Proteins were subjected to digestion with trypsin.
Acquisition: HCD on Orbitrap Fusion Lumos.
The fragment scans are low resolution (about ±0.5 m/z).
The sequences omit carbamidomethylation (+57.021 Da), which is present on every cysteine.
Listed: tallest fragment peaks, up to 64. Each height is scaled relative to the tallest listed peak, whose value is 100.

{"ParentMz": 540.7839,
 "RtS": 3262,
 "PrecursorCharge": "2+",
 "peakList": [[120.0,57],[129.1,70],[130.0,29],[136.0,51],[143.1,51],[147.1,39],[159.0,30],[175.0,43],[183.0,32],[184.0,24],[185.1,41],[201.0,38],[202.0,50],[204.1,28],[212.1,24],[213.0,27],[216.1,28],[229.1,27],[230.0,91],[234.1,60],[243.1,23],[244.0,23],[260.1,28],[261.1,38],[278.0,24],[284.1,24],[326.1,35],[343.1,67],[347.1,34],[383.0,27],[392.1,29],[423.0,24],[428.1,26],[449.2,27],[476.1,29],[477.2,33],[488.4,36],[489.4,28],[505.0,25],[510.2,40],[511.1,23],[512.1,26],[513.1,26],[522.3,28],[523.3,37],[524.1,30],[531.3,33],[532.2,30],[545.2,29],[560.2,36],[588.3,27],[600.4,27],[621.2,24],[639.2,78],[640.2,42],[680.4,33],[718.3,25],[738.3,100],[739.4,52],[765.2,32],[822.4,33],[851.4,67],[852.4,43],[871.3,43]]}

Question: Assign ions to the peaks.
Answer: 147.1 (y1 +K) | 234.1 (y2 +S) | 347.1 (y3 +I) | 510.2 (y4 +Y) | 639.2 (y5 +E) | 738.3 (y6 +V) | 851.4 (y7 +L) | 230.0 (b2 +ND) | 343.1 (b3 +L) | 216.1 (y2-H2O) | 621.2 (y5-H2O) | 212.1 (b2-H2O) | 213.0 (b2-NH3) | 326.1 (b3-NH3) | 202.0 (a2) | 136.0 (Y immonium) | 640.2 (y5 iso1) | 739.4 (y6 iso1) | 852.4 (y7 iso1)

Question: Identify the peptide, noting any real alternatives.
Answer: NDLVEYISK, probability 99%

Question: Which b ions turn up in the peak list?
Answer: b2 and b3.

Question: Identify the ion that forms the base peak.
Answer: Assignment for m/z 738.3: y6, i.e. the last 6 residues (VEYISK), charge 1+.

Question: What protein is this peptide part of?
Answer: Mitochondrial-processing peptidase subunit beta (A0A913XHY2), residues 221 to 229.

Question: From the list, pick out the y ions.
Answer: y1, y2, y3, y4, y5, y6 and y7.